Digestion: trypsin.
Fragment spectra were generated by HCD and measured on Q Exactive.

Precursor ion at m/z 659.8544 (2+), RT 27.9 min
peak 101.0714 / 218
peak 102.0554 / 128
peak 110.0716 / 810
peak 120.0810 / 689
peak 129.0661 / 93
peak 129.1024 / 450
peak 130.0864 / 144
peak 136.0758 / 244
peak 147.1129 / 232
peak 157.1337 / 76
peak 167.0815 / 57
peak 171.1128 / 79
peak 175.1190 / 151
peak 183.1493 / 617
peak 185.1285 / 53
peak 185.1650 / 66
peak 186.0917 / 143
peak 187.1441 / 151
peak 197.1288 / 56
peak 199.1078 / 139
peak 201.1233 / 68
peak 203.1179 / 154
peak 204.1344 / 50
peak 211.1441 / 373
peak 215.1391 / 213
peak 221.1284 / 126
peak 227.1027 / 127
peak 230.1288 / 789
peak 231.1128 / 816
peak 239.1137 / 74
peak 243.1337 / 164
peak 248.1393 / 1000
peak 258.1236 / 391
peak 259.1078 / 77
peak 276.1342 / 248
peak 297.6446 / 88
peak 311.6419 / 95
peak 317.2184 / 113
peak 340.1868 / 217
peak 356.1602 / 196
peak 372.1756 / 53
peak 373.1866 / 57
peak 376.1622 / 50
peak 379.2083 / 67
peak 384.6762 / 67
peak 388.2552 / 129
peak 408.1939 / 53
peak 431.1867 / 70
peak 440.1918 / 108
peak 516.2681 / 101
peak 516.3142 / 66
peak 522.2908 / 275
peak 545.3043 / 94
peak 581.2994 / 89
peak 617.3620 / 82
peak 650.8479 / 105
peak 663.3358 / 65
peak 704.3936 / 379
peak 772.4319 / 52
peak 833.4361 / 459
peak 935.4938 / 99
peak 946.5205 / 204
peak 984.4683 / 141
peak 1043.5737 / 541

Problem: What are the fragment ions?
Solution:
147.1129: y1 +K
317.2184: y3 +GL
388.2552: y4 +A
516.3142: y5 +Q
617.3620: y6 +T
704.3936: y7 +S
833.4361: y8 +E
946.5205: y9 +L
1043.5737: y10 +P
522.2908: y10^2+
276.1342: b2 +QF
373.1866: b3 +P
129.1024: y1-H2O
130.0864: y1-NH3
258.1236: b2-H2O
259.1078: b2-NH3
356.1602: b3-NH3
101.0714: a1
248.1393: a2
650.8479: parent-H2O^2+
129.0661: internal AG
171.1128: internal GL
183.1493: internal PL-CO
211.1441: internal PL
215.1391: internal LE-CO
243.1337: internal LE
340.1868: internal PLE
102.0554: Imm-E
120.0810: Imm-F

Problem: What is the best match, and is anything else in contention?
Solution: QFPLESTQAGLK - 0.99
Looks chimeric with: HTM[+15.9949]VHEQISSFFHGFR (3+, m/z 659.31): y1 175.1190, b2 239.1137, y3 379.2083, y4 516.2681, y5 663.3358, y8 984.4683